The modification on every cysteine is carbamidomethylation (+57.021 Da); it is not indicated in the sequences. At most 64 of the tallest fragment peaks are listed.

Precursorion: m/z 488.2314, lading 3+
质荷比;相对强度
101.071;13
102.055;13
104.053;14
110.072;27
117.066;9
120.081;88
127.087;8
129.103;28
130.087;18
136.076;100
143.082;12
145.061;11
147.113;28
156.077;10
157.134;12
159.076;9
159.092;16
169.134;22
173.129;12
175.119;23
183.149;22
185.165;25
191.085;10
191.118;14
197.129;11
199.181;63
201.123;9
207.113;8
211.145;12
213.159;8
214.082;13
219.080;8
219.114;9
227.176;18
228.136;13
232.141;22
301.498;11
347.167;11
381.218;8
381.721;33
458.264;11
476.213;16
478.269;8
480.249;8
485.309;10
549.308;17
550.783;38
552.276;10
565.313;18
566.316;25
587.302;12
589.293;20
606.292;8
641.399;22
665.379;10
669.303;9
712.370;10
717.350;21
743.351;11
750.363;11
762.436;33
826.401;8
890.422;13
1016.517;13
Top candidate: GSSMPLFHEAMQK
Confidence in the match: secure
Explained intensity: 29% | Measured neutral mass: 1461.672 Da | Order taken from the database: G1-S2, S3-M4, P5-L6, E9-Q12
Marked peaks:
| m/z | ion |
|---|---|
| 147.11 | y1 |
| 606.29 | y5 |
| 743.35 | y6 |
| 890.42 | y7 |
| 550.78 | y9^2 |
| 145.06 | b2 |
| 129.10 | y1-18 |
| 130.09 | y1-17 |
| 214.08 | b3-18 |
| 117.07 | a2 |
| 101.07 | imm. Q |
| 102.06 | imm. E |
| 104.05 | imm. M |
| 110.07 | imm. H |
| 120.08 | imm. F |

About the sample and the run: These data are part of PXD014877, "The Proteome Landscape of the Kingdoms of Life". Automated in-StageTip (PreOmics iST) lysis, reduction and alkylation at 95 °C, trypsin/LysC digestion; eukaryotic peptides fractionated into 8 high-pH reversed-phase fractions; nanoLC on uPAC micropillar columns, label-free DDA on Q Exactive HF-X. Enzyme: trypsin. Fragmented by HCD.